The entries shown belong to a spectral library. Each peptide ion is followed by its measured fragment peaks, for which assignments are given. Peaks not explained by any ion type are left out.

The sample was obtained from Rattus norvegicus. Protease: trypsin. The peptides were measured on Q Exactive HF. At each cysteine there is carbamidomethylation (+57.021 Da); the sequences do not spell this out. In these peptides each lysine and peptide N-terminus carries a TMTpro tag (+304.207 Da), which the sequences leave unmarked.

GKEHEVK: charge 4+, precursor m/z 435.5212
110.071 65 H immonium
267.109 3 int. EH
305.215 7 tag ion
451.320 49 y1
550.389 33 y2
661.421 3 y3-H2O
679.431 15 y3
766.544 4 a2
794.539 14 b2
816.491 6 y4
895.586 22 a3
923.581 100 b3
1032.645 35 a4
1060.640 56 b4
1161.687 8 a5
1189.683 29 b5
1260.755 3 a6
1288.752 4 b6
1739.064 7 p
How sure: 0.99

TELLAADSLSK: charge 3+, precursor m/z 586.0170
115.087 3 int. AA-CO
143.082 5 int. AA
173.129 5 int. SL-CO
175.072 1 int. DS-CO
185.056 1 int. DS-H2O
185.129 2 int. LA
187.071 2 int. AD
201.123 2 int. SL
203.066 3 int. DS
256.093 6 int. ADS-H2O
258.109 5 int. AAD
270.145 1 int. SLS-H2O
274.104 3 int. ADS
288.156 1 int. SLS
305.215 4 tag ion
371.193 1 int. LAAD
406.262 3 b1
451.320 28 y1
507.312 1 a2
520.341 2 y2-H2O
535.305 24 b2
538.352 78 y2
620.394 5 a3
630.378 3 b3-H2O
648.389 100 b3
651.437 12 y3
720.459 3 y4-H2O
733.478 4 a4
738.469 10 y4
743.463 2 b4-H2O
761.473 80 b4
804.516 2 a5
832.510 41 b5
835.485 3 y5-H2O
853.495 7 y5
903.548 7 b6
906.522 1 y6-H2O
924.532 3 y6
995.572 1 y7
1018.575 7 b7
1087.597 14 b8-H2O
1105.607 3 b8
How sure: 0.99

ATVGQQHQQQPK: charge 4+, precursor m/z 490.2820
110.071 34 H immonium
186.087 5 int. GQ
257.125 3 int. QQ
266.125 7 int. QH
305.215 13 tag ion
348.257 4 a1
376.252 22 b1
394.184 7 int. QQH
449.308 6 a2
451.205 4 int. GQQH
451.320 31 y1
459.290 25 b2-H2O
477.300 64 b2
522.244 4 int. QQHQ
548.373 100 y2
558.358 7 b3-H2O
576.368 16 b3
633.390 8 b4
658.422 3 y3-H2O
659.406 6 y3-NH3
761.448 8 b5
787.465 4 y4-NH3
889.507 15 b6
998.571 4 a7
1026.566 10 b7
1126.631 4 a8
1154.624 22 b8
1254.690 6 a9
1265.663 3 b9-NH3
1282.683 19 b9
1365.721 6 y9-NH3
1382.749 4 y9
How sure: 0.99

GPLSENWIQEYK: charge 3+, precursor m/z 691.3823
136.076 10 Y immonium
159.092 75 W immonium
199.071 2 int. SE-H2O
217.082 4 int. SE
226.082 3 int. EN-H2O
230.114 2 int. QE-CO
240.098 2 int. QE-H2O
242.150 3 int. IQ
244.093 2 int. EN
258.109 5 int. QE
273.135 4 int. NW-CO
301.130 2 int. NW
305.214 6 tag ion
331.125 4 int. SEN
362.236 10 b1
451.320 39 y1
544.378 6 a3
572.373 31 b3
614.383 42 y2
631.411 2 a4
641.394 12 b4-H2O
659.405 22 b4
725.415 5 y3-H2O
743.426 26 y3
760.453 3 a5
770.436 7 b5-H2O
788.448 30 b5
853.474 12 y4-H2O
854.458 18 y4-NH3
871.484 32 y4
874.495 8 a6
902.490 100 b6
984.569 8 y5
1060.575 14 a7
1071.543 5 b7-NH3
1088.570 33 b7
1201.654 5 b8
How sure: 0.99

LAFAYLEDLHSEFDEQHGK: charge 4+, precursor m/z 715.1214
110.071 100 H immonium
120.081 26 F immonium
136.076 54 Y immonium
217.082 4 int. SE
225.098 6 int. HS
251.151 6 int. LH
305.215 11 tag ion
358.159 9 int. LED
390.304 4 a1
418.299 20 b1
451.320 22 y1
489.336 28 b2
508.342 64 y2
608.411 5 a3
636.406 45 b3
645.401 44 y3
679.447 4 a4
707.442 89 b4
756.432 10 y4-NH3
773.461 4 y4
842.512 8 a5
870.506 58 b5
884.490 8 y5-H2O
983.590 6 b6
984.595 7 b6 iso1
1017.530 7 y6
1112.633 6 b7
1164.599 5 y7
1340.745 12 b9
1500.718 6 y10-NH3
1517.734 7 y10
1630.817 6 y11
How sure: 0.99

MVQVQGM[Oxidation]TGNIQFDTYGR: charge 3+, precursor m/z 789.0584
120.081 5 F immonium
136.076 5 Y immonium
158.092 3 y1-NH3
175.119 8 y1
186.087 3 int. QG
205.064 3 int. GM[Oxidation]
228.134 7 int. VQ
232.141 8 y2
273.119 3 int. TGN
285.156 3 int. VQG
305.215 6 tag ion
395.204 7 y3
408.260 4 a1
436.255 31 b1
496.252 27 y4
507.329 3 a2
535.324 42 b2
611.279 14 y5
635.388 7 a3
663.382 100 b3
734.456 8 a4
758.347 33 y6
762.451 51 b4
862.516 4 a5
868.394 6 y7-H2O
869.380 10 y7-NH3
886.406 47 y7
890.509 31 b5
930.504 6 b6-NH3
947.531 14 b6
999.490 20 y8
1094.568 5 b7
1096.503 3 y9-NH3
1113.533 14 y9
1153.527 5 y10-NH3
1170.554 33 y10
1254.578 4 y11-NH3
1271.603 24 y11
1354.640 4 y12-CH4SO
1411.661 21 y13-CH4SO
1475.659 6 y13
1539.719 4 y14-CH4SO
How sure: 0.99